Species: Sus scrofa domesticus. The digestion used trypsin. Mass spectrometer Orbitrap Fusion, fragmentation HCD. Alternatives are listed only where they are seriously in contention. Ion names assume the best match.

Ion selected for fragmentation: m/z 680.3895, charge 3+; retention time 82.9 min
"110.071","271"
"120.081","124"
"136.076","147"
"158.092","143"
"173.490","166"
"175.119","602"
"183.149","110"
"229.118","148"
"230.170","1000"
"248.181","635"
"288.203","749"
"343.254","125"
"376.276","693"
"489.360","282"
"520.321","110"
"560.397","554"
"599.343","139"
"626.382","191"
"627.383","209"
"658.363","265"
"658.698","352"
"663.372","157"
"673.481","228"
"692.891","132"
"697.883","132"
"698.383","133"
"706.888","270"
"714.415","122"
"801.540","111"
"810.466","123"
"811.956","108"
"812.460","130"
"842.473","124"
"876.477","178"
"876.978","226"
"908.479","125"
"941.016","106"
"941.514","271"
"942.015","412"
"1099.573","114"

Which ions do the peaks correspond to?
- y1 +R, 175.119
- y2 +L, 288.203
- y5 +PLE, 627.383
- y6 +S, 714.415
- y7 +Q, 842.473
- y9 +QE, 1099.573
- b1 +[TMT6plex]-L, 343.254
- b9++, 599.343
- b10++ +Q, 663.372
- b11++ +S, 706.888
- b13++ +PL, 811.956
- b14++ +E, 876.477
- y1-NH3, 158.092
- b4-NH3, 626.382
- b6-NH3, 810.466
- b11-H2O++, 697.883
- tag ion, 230.170
- b11-H2O++ isotope, 698.383
- b13++ isotope, 812.460
- b14++ isotope, 876.978

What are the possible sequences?
[TMT6plex]-LGSRPSIQEQSPLELR
Reliability: 90%

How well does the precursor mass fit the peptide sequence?
Calculated m/z: 680.3864; error: +4.5 ppm.

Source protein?
Xin actin binding repeat containing 1 (XIRP1, A0A8D1GT57), residues 225 to 240; the same sequence is also encoded elsewhere (other genes: 1).

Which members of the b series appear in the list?
b1, b9, b10, b11, b13 and b14.